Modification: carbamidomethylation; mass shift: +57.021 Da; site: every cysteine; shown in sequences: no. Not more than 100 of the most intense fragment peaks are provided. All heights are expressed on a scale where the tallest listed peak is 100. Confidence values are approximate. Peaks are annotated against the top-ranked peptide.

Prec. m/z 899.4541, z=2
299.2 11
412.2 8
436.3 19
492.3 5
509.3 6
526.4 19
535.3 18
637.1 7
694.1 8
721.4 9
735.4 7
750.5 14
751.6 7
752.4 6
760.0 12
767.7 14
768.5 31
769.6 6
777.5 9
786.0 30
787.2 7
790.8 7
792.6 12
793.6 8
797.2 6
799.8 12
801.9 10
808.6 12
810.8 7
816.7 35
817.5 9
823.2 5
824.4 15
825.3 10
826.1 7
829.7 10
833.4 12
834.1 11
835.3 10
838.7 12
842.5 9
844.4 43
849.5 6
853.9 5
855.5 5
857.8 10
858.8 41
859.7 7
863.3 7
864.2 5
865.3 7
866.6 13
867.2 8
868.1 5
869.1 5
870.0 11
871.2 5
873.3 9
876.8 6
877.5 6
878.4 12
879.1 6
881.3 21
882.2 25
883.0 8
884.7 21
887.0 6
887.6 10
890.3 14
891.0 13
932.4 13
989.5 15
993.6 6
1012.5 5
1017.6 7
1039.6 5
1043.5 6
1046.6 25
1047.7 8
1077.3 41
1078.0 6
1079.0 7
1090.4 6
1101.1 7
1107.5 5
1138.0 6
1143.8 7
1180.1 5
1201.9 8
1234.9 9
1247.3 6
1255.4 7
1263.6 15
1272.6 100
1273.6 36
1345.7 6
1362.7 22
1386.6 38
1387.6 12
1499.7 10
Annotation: 436.3 -> y3 +RNF; 535.3 -> y4 +V; 721.4 -> y5 +W; 932.4 -> y7 +PN; 989.5 -> y8 +G; 1046.6 -> y9 +G; 1272.6 -> y11 +PE; 1386.6 -> y12 +N; 1499.7 -> y13 +L; 750.5 -> y13 2+; 786.0 -> y14 2+ +A; 842.5 -> y15 2+ +L; 299.2 -> b3 +NLA; 412.2 -> b4 +L; 526.4 -> b5 +N; 752.4 -> b7 +PE; 866.6 -> b9 +GG; 1263.6 -> b12 +PNW; 1362.7 -> b13 +V; 760.0 -> b14 2+ +R; 509.3 -> b5-NH3; 735.4 -> b7-NH3; 849.5 -> b9-NH3; 1345.7 -> b13-NH3; 890.3 -> prec-H2O 2+; 1047.7 -> y9 M+1; 1273.6 -> y11 M+1; 1387.6 -> y12 M+1
Top hit: NLALNPEGGPNWVRNF
Reliability: firm, 99%
Close rivals: n/a
Mods: none; Formula: C81H120N24O23; Theoretical neutral mass: 1796.8958 Da; Error: -1.2 ppm; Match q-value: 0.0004; Order not shown by the fragments: P6-E7, P10-N11, N15-F16

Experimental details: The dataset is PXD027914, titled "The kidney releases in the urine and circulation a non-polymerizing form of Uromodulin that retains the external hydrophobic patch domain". The sample under study is from Homo sapiens. Protease: chymotrypsin. Precursor fragmentation: CID. Fragment masses are of low resolution, good to about 0.5 m/z.